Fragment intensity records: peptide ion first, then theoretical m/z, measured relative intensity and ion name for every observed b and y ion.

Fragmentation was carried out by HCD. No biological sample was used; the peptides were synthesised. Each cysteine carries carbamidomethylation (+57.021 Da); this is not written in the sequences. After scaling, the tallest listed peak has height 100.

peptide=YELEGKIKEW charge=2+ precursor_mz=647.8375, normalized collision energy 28
205.0972 25 y1
293.1132 100 b2
334.1397 6 y2
406.1973 18 b3
462.2347 19 y3
501.7846 47 y8^2
535.2399 8 b4
545.7926 26 b9^2
566.3058 19 y9^2
575.3188 12 y4
703.4138 5 y5
720.3563 7 b6
760.4352 48 y6
833.4404 21 b7
889.4778 40 y7
961.5353 10 b8
1002.5618 71 y8
1090.5779 15 b9
1131.6045 8 y9

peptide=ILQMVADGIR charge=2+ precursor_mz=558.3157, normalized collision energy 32
175.1190 10 y1
227.1754 33 b2
288.2030 1 y2
315.6821 5 y6^2
345.2245 58 y3
355.2340 32 b3
445.2317 3 y8^2
460.2514 19 y4
486.2745 4 b4
501.7737 1 y9^2
531.2885 63 y5
585.3429 1 b5
630.3569 62 y6
761.3975 100 y7
889.4560 94 y8
1002.5401 16 y9

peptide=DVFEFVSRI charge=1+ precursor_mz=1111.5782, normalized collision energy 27
362.1711 6 b3
474.3035 6 y4
491.2137 29 b4
621.3719 41 y5
638.2820 32 b5
737.3505 18 b6
980.4836 29 b8
996.5513 100 y8

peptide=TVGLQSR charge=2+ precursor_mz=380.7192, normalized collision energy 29
175.1190 7 y1
201.1234 26 b2
258.1448 3 b3
262.1510 3 y2
330.1954 1 y6^2
390.2096 6 y3
503.2936 5 y4
560.3151 100 y5
659.3835 4 y6

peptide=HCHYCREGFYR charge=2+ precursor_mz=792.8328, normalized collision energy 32
175.1190 68 y1
298.0968 100 b2
542.2722 52 y4
598.2191 10 b4
644.2880 27 y9^2
671.3148 18 y5
705.7770 10 b10^2
724.3033 28 y10^2
914.3508 10 b6
1043.3934 19 b7
1410.5466 17 b10

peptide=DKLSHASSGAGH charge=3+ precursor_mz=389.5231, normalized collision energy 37
156.0768 100 y1
213.0982 15 y2
244.1292 2 b2
284.1353 4 y3
291.1557 2 b5^2
341.1568 4 y4
357.2133 2 b3
362.1621 4 y8^2
428.1888 4 y5
444.2453 2 b4
515.2208 5 y6
586.2579 5 y7

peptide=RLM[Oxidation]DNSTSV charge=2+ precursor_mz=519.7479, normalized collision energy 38
118.0863 54 y1
205.1183 100 y2
266.6310 2 b4^2
270.1924 11 b2
323.6525 5 b5^2
367.1685 15 b6^2
417.2278 31 b3
532.2548 43 b4
646.2977 69 b5
733.3298 31 b6
834.3774 22 b7
921.4095 12 b8

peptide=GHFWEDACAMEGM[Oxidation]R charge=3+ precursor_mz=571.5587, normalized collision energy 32
175.1190 21 y1
195.0876 22 b2
320.1331 13 y5^2
342.1561 45 b3
379.1758 59 y3
386.6561 8 b6^2
422.1747 13 b7^2
435.6670 9 y7^2
502.1900 5 b8^2
508.2184 86 y4
528.2354 20 b4
639.2589 100 y5
657.2780 32 b5
710.2960 72 y6
772.3049 62 b6
843.3420 54 b7
870.3267 16 y7
941.3638 3 y8
1003.3727 17 b8
1074.4098 25 b9

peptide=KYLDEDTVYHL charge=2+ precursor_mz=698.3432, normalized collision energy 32
269.1608 100 y2
292.1656 14 b2
405.2496 10 b3
432.2242 40 y3
520.2766 10 b4
531.2925 5 y4
632.3402 13 y5
632.7958 11 b10^2
649.3192 5 b5
747.3672 8 y6
764.3461 7 b6
865.3938 10 b7
876.4098 14 y7
964.4622 27 b8
991.4367 37 y8
1104.5208 41 y9
1127.5255 43 b9
1267.5841 30 y10

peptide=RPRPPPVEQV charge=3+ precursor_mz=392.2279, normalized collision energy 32
118.0863 36 y1
205.6348 2 b3^2
246.1448 5 y2
254.1611 21 b2
302.6875 36 b5^2
351.2139 47 b6^2
400.7481 71 b7^2
410.2623 6 b3
465.2694 100 b8^2
529.2987 16 b9^2
701.4205 4 b6
800.4890 3 b7
929.5316 3 b8

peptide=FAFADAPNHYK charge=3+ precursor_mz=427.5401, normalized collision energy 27
147.1128 14 y1
219.1128 100 b2
310.1761 14 y2
329.6690 31 y5^2
365.1876 25 y6^2
366.1812 8 b3
422.7010 14 y7^2
437.2183 1 b4
447.2350 12 y3
458.2196 32 y8^2
531.7538 40 y9^2
552.2453 6 b5
561.2780 10 y4
567.2723 15 y10^2
658.3307 82 y5
729.3679 42 y6
844.3948 66 y7
915.4319 46 y8

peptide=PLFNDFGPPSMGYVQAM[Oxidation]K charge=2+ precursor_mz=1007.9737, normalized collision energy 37
147.1128 19 y1
211.1441 100 b2
294.1482 20 y2
358.2125 18 b3
365.1853 24 y3
472.2554 18 b4
493.2439 21 y4
587.2824 33 b5
592.3123 6 y5
612.7912 8 y11^2
791.3723 5 b7
812.3971 14 y7
943.4376 13 y8
1127.5223 6 y10
1224.5752 20 y11
1281.5966 5 y12